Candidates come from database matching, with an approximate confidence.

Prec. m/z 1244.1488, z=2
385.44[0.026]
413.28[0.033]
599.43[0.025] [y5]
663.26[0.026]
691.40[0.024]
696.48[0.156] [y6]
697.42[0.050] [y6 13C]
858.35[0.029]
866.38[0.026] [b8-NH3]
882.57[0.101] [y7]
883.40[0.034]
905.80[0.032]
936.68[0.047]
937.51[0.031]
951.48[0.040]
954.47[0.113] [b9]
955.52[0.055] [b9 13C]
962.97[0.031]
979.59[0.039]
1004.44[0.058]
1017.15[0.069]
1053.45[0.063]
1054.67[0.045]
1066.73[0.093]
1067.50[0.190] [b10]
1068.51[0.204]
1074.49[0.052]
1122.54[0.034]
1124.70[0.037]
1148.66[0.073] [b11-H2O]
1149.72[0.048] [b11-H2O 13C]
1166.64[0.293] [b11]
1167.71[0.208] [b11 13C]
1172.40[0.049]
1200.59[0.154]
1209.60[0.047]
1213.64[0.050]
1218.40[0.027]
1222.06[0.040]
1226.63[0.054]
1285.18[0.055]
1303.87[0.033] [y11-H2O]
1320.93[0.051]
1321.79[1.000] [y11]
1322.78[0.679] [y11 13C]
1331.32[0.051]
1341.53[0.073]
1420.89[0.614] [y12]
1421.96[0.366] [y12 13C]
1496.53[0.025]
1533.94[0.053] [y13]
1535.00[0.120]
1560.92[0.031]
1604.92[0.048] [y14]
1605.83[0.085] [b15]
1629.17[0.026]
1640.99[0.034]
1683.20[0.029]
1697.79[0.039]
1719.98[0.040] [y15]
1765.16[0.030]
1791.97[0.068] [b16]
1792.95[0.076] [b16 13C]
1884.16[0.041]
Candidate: AGYAIEYDAIVPTQLWPTLETK(+8)
Conf.: highly likely
Monoisotopic mass: 2486.2824 Da
Error: +0.2 ppm
Bonds covered: 8 of 21
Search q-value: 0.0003
Protein: tRNA uridine 5-carboxymethylaminomethyl modification enzyme MnmG (mnmG, A6QKK1)
Location: 336-357
Species: Staphylococcus aureus

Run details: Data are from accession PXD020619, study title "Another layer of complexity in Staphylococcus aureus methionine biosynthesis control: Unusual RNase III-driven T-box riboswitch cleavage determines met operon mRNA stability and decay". Species: Staphylococcus aureus subsp. aureus str. Newman. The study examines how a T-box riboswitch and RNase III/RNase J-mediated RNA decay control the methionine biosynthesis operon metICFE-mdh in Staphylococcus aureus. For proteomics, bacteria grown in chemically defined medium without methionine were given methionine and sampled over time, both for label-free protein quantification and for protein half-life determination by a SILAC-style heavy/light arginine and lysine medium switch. Sample details: strain: Newman; material: cells; medium: chemically defined medium without methionine; treatment: methionine addition after methionine deprivation; dose: 10 mM methionine. Proteins were cut into peptides with trypsin. Fragments were measured at unit resolution, so match them within 0.5 m/z.